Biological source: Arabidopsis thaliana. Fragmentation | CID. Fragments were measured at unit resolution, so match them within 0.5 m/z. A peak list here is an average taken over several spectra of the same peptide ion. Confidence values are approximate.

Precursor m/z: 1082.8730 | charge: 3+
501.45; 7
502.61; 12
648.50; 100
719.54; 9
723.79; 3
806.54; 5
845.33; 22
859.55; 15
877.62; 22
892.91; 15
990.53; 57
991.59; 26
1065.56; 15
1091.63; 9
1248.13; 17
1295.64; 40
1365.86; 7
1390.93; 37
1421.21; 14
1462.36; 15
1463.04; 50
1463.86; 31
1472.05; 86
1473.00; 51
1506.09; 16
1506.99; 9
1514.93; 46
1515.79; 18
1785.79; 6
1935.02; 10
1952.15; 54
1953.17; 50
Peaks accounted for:
ion	m/z
y9	1295.64
y9^2	648.50
y13^2	892.91
y23^2	1421.21
b4	719.54
b5 +S	806.54
b6 +A	877.62
b7 +I	990.53
b11	1463.04
b15	1952.15
b20^2	1248.13
b2-H2O	501.45
b6-H2O	859.55
b15-NH3	1935.02
y7 or b8	1091.63
b7+i	991.59
b11+i	1463.86
b15+i	1953.17
Call: [+304.2054]-TLISSAITNQETC[+57.0215]LDGFSHDDADK[+304.2054] (confidence 0.90)
Formula: C123[13C]14H220N36[15N]2O50S
Monoisotopic mass: 3245.5972 Da
Matched intensity: 61%
Bonds covered: 8 of 23
Protein match: Pectinesterase/pectinesterase inhibitor 3 (PME3, O49006)